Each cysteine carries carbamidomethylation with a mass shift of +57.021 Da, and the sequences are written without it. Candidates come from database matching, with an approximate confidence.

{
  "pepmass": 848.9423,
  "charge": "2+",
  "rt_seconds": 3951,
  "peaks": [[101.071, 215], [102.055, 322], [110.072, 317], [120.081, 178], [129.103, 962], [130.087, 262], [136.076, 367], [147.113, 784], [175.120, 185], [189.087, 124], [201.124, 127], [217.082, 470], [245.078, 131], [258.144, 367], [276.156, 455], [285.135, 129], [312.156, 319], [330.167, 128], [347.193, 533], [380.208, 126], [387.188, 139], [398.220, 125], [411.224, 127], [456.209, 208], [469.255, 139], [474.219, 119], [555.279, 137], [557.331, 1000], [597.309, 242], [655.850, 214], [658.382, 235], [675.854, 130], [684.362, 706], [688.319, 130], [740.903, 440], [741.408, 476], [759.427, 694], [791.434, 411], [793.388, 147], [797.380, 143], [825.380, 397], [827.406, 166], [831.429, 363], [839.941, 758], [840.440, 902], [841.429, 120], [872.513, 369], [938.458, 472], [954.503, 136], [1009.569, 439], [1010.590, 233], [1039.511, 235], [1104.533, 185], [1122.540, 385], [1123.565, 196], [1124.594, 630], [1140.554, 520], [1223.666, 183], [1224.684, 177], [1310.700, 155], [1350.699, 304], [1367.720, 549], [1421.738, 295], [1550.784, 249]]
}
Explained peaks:
- imm E, 102.06
- imm H, 110.07
- y1-H2O+, 129.10
- y1-NH3+, 130.09
- y1+, 147.11
- a2+, 189.09
- b2+, 217.08
- y2-H2O+, 258.14
- y2+, 276.16
- b3-H2O+, 312.16
- b3+, 330.17
- y3+, 347.19
- b4+, 387.19
- int. PLAE, 411.22
- b5-H2O+, 456.21
- b5+, 474.22
- b6-H2O+, 555.28
- y5+, 557.33
- y12++, 655.85
- y6+, 658.38
- b13++, 675.85
- y13++, 684.36
- b7+, 688.32
- y14++, 740.90
- y7-H2O+, 741.41
- y7+, 759.43
- y15++, 791.43
- a8+, 797.38
- b8+, 825.38
- precursor-H2O++, 839.94
- precursor-NH3++, 840.44
- y8+, 872.51
- b9+, 938.46
- y9+, 1009.57
- b10+, 1039.51
- b11-H2O+, 1122.54
- y10+, 1124.59
- b11+, 1140.55
- y11+, 1223.67
- y12+, 1310.70
- b13+, 1350.70
- y13+, 1367.72
- b14+, 1421.74
- b15+, 1550.78
Candidate: DTIGSVDHITTPLAEK, probability 99%
Modified residues: none | Molecular formula: C73H121N19O27 | Intensity explained: 82% | Backbone bonds with an ion: 14 of 15 | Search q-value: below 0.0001 | Order not shown by the fragments: P12-L13

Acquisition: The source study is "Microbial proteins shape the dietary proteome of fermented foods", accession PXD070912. Recorded for this sample: material: tempeh; extract: SDS lysate, S-Trap tryptic peptides. Proteins were proteolysed with trypsin. Which instrument and fragmentation? Orbitrap Exploris 480 and HCD.